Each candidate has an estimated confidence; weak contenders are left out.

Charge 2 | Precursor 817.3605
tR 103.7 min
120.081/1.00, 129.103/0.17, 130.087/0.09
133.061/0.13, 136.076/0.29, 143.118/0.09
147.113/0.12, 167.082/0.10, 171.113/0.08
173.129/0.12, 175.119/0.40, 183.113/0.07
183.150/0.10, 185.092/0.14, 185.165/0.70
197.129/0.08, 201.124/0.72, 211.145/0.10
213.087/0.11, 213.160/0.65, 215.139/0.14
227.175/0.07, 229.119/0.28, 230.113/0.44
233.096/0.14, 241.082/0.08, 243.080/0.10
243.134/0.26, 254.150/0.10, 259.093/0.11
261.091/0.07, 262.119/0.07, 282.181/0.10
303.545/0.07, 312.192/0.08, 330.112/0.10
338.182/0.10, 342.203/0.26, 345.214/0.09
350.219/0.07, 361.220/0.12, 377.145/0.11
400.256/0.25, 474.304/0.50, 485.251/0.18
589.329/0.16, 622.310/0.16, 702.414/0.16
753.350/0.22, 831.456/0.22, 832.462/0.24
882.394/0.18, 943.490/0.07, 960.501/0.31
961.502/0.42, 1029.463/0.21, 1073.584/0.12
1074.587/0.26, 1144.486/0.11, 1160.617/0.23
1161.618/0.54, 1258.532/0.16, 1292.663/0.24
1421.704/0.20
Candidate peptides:
  DLFNDFEMHFYR (firm)
Monoisotopic mass: 1632.7031 Da
Precursor mass error: +2.0 ppm
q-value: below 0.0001
Neutral mass: 1632.706 Da
Order taken from the database: D1-L2
Peak labels: 120.081 -> imm F | 136.076 -> imm Y | 175.119 -> y(1) | 201.124 -> a(2) | 229.119 -> b(2) | 338.182 -> y(2) | 377.145 -> FND internal | 485.251 -> y(3) | 622.310 -> y(4) | 753.350 -> y(5) | 882.394 -> y(6) | 1029.463 -> y(7) | 1144.486 -> y(8) | 1258.532 -> y(9)
Probably co-isolated: VLEMSIEELDLSVR, charge 2, m/z 816.93; its peaks: 213.160 -> b(2) | 342.203 -> b(3) | 361.220 -> y(3) | 474.304 -> y(4) | 589.329 -> y(5) | 702.414 -> y(6) | 831.456 -> y(7) | 960.501 -> y(8) | 1073.584 -> y(9) | 1160.617 -> y(10)

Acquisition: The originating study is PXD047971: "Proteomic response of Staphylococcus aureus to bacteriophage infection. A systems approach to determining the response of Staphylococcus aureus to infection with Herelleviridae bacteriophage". The sample comes from Staphylococcus aureus. Digestion protease: trypsin. Spectrometer: Q Exactive HF.